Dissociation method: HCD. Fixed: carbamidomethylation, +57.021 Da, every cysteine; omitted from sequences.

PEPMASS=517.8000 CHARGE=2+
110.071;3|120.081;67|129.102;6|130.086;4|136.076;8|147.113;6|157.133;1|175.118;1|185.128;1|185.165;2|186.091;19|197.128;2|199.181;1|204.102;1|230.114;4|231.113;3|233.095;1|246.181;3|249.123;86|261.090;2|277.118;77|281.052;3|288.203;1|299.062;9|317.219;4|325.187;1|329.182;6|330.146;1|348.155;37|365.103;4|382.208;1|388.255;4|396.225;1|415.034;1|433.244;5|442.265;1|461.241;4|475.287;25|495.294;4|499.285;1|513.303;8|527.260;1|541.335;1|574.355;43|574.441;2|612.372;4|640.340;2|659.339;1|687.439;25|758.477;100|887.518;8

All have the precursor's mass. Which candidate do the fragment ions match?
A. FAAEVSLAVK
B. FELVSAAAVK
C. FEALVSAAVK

The peptide is FEALVSAAVK (C).

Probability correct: 0.90
Peak assignments:
| m/z | ion |
|---|---|
| 758.477 | y8 |
| 249.123 | a2 |
| 277.118 | b2 |
| 120.081 | Imm-F |
| 574.355 | y6 |
| 348.155 | b3 |
| 687.439 | y7 |
| 475.287 | y5 |
| 887.518 | y9 |
| 147.113 | y1 |
| 129.102 | y1-H2O |
| 329.182 | internal VSAA |
| 433.244 | a4 |
| 317.219 | y3 |
| 388.255 | y4 |
| 461.241 | b4 |
| 230.114 | internal SAA |
| 130.086 | y1-NH3 |
| 246.181 | y2 |
| 330.146 | b3-H2O |
| 157.133 | internal AL-CO |
| 185.128 | internal AL |